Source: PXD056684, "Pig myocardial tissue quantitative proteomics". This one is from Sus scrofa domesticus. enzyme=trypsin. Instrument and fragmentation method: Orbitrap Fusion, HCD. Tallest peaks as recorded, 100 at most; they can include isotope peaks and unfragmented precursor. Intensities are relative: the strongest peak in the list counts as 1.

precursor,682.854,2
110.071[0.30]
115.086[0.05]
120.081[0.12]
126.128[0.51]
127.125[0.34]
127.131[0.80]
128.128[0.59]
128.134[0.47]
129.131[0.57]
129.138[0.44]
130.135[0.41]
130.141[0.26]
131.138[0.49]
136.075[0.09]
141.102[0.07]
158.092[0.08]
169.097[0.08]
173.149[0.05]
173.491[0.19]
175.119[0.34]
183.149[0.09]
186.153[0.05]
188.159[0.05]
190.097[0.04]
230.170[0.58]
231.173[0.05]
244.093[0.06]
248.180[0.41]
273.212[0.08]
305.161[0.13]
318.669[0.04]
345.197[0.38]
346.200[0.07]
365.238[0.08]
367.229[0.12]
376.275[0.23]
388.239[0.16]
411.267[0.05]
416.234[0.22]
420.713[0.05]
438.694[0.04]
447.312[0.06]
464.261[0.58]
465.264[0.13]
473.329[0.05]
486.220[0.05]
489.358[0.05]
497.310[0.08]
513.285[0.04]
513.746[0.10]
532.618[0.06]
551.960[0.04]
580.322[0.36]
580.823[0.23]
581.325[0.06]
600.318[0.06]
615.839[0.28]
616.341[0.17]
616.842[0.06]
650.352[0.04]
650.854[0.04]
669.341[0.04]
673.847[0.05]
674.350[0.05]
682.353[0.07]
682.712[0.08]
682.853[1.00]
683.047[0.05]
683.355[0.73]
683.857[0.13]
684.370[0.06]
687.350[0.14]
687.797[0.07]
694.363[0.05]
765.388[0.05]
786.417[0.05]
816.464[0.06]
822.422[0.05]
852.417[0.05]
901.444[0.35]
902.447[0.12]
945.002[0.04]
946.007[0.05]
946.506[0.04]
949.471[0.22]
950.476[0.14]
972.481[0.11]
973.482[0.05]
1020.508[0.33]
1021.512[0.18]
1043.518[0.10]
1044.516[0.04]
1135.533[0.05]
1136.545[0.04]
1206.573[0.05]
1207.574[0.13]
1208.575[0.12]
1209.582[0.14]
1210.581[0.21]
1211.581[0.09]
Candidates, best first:
* [+229.1629]-DAPSSVDAAFR (0.99)
Mods: a TMT 6/10/11-plex tag on the N-terminus; Monoisotopic mass: 1363.6935 Da; Matched intensity: 69%; Bonds covered: 10 of 10; Stretches of unproven order: none
Fragment annotation: {"175.12": "y(1)", "464.26": "y(4)", "765.39": "y(7)", "852.42": "y(8)", "949.47": "y(9)", "1020.51": "y(10)", "345.20": "b(1)", "416.23": "b(2)", "513.29": "b(3)", "600.32": "b(4)", "687.35": "b(5)", "786.42": "b(6)", "901.44": "b(7)", "972.48": "b(8)", "1043.52": "b(9)", "158.09": "y(1)-NH3", "305.16": "y(2)-NH3", "669.34": "b(5)-H2O", "388.24": "a(2)", "673.85": "p-H2O²⁺", "682.85": "p²⁺", "486.22": "internal PSSVD", "120.08": "immonium F", "230.17": "cleaved tag", "126.13": "reporter", "127.13": "reporter", "127.13": "reporter", "128.13": "reporter", "128.13": "reporter", "129.13": "reporter", "129.14": "reporter", "130.14": "reporter", "130.14": "reporter", "131.14": "reporter", "231.17": "cleaved tag iso1", "346.20": "b(1) iso1", "465.26": "y(4) iso1", "674.35": "p-H2O²⁺ iso1", "683.36": "p²⁺ iso1", "683.86": "p²⁺ iso2", "902.45": "b(7) iso1", "950.48": "y(9) iso1", "973.48": "b(8) iso1", "1021.51": "y(10) iso1", "1044.52": "b(9) iso1"}